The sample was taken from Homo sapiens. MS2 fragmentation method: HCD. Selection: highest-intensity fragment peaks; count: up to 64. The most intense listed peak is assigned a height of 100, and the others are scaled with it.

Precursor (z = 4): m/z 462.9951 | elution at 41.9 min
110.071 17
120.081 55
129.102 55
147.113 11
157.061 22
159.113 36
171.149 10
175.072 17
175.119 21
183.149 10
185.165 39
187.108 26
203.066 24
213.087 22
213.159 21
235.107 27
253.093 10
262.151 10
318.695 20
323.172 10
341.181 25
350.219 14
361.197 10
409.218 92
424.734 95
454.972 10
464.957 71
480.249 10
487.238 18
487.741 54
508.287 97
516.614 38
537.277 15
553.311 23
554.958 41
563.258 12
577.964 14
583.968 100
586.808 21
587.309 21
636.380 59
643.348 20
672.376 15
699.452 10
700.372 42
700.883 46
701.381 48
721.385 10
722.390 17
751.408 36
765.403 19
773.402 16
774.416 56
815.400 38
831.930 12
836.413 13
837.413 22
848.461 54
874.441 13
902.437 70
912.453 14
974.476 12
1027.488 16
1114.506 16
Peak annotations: {"120.081": "Imm-F", "159.113": "a2", "175.072": "internal SD-CO", "175.119": "y1", "187.108": "b2", "203.066": "internal SD", "213.087": "internal PD", "235.107": "internal FS", "262.151": "y2", "318.695": "y5²⁺", "341.181": "internal PDK", "361.197": "internal FGR", "409.218": "y3", "424.734": "y7²⁺", "480.249": "y8-H2O²⁺", "508.287": "y4", "516.614": "y13³⁺", "554.958": "y14³⁺", "583.968": "y15³⁺", "636.380": "y5", "672.376": "y11²⁺", "700.883": "y12²⁺", "701.381": "y12²⁺ isotope", "751.408": "y6", "774.416": "y13²⁺", "831.930": "y14²⁺", "848.461": "y7"}
Match: VSDFGRPLEPDKVFSR
Match probability: 0.99
Calculated mass: 1847.9530 Da
Precursor mass error: -0.9 ppm
Backbone bonds with an ion: 12 of 15
Species: Homo sapiens
Precursor neutral mass: 1847.951 Da
Order not shown by the fragments: R6-E9